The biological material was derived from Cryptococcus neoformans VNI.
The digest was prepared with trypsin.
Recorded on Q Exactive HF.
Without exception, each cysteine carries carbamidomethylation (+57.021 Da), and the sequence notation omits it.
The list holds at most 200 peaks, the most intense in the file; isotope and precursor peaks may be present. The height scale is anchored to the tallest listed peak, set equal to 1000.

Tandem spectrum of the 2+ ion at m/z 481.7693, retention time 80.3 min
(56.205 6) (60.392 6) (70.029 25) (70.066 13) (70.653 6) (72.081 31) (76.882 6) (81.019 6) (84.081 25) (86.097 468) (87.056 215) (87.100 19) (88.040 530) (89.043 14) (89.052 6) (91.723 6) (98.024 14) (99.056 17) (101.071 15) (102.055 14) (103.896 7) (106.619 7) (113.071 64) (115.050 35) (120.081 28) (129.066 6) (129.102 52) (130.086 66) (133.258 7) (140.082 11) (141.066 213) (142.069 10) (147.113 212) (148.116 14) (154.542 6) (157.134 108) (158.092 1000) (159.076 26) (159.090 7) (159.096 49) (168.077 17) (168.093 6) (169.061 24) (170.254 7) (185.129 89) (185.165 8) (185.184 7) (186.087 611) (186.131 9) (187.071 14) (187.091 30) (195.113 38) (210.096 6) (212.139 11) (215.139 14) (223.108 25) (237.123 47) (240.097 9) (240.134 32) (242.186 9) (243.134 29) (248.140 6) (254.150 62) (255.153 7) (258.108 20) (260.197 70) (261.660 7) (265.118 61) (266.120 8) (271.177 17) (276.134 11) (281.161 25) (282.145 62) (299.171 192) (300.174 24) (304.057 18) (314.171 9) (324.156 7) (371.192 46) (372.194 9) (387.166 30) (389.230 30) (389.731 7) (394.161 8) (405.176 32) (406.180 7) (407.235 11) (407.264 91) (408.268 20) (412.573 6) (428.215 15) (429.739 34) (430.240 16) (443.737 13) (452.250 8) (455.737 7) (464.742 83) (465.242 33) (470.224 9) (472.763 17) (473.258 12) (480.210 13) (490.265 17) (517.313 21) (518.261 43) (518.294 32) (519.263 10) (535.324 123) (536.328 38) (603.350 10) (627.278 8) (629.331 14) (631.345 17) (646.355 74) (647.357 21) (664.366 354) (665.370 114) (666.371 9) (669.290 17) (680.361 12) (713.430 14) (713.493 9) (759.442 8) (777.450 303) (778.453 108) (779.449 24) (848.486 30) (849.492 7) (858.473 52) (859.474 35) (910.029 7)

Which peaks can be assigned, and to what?
y1 +K 147.113, y2 +L 260.197, y3 +F 407.264, y4 +Q 535.324, y5 +E 664.366, y6 +L 777.450, y6²⁺ 389.230, y7 +A 848.486, b2 +NA 186.087, b3 +L 299.171, b4 +E 428.215, y1-H2O 129.102, y1-NH3 130.086, y2-H2O 242.186, y4-H2O 517.313, y4-NH3 518.294, y5-H2O 646.355, y6-H2O 759.442, b2-H2O 168.077, b2-NH3 169.061, b3-H2O 281.161, b3-NH3 282.145, a1 87.056, a2 158.092, a3 271.177, parent-H2O²⁺ 472.763, parent-NH3²⁺ 473.258, int(AL-CO) 157.134, int(AL) 185.129, int(LE-CO) 215.139, int(EQ-H2O) 240.097, int(LE) 243.134, int(QF-CO) 248.140, int(EQ) 258.108, int(QF) 276.134, int(ALE) 314.171, int(LEQ) 371.192, int(EQF-H2O) 387.166, int(EQF) 405.176, int(LEQF) 518.261, immonium K-NH3 84.081, immonium L/I 86.097, immonium Q 101.071, immonium E 102.055, immonium F 120.081, immonium L/I 13C 87.100, y1 13C 148.116, a2 13C 159.096, b2 13C 187.091, b3 13C 300.174, int(LEQ) 13C 372.194, y6²⁺ 13C 389.731, int(EQF) 13C 406.180, y3 13C 408.268, int(LEQF) 13C 519.263, y4 13C 536.328, y5-H2O 13C 647.357, y5 13C 665.370, y5 13C2 666.371, y6 13C 778.453, y7 13C 849.492

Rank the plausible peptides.
* NALEQFLK (near certain, 99%)